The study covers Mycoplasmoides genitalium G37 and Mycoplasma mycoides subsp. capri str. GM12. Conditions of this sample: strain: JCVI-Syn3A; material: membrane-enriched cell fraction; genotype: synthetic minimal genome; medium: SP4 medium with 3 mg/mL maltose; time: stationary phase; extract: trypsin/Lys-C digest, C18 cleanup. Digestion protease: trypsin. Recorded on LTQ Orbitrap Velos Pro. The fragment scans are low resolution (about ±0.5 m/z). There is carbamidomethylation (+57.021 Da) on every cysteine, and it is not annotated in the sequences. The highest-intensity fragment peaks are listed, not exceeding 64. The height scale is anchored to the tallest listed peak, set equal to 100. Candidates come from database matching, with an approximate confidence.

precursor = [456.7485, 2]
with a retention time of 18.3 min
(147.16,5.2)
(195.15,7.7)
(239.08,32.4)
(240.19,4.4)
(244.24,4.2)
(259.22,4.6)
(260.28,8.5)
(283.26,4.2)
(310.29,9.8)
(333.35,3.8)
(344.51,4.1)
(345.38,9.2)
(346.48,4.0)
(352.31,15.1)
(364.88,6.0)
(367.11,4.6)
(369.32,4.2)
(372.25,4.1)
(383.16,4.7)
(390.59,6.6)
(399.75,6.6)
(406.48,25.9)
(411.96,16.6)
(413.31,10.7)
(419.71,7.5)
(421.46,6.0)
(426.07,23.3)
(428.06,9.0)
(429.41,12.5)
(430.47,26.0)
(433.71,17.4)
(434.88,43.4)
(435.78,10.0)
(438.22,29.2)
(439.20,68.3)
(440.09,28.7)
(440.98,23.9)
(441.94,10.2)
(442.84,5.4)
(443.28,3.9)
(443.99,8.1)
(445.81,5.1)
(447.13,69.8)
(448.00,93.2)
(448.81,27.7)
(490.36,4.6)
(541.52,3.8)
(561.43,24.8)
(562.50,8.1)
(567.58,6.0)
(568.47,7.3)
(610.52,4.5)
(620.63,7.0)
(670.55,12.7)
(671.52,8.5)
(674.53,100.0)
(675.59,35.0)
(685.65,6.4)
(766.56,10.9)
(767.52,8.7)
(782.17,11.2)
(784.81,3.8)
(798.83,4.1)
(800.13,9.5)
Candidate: THLNTAQK, probability 0.98
PTMs: none; Formula: C38H65N13O13; Calculated mass: 911.4825 Da; Explained intensity: 43%; Backbone bonds with an ion: 6 of 7; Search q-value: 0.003; Stretches of unproven order: A6-Q7
Peaks accounted for: 147.16 [y1], 239.08 [b2], 352.31 [b3], 406.48 [y7++], 429.41 [y4-H2O], 447.13 [y4], 448.00 [prec-H2O++], 561.43 [y5], 562.50 [y5 13C], 567.58 [b5], 674.53 [y6], 675.59 [y6 13C], 766.56 [b7]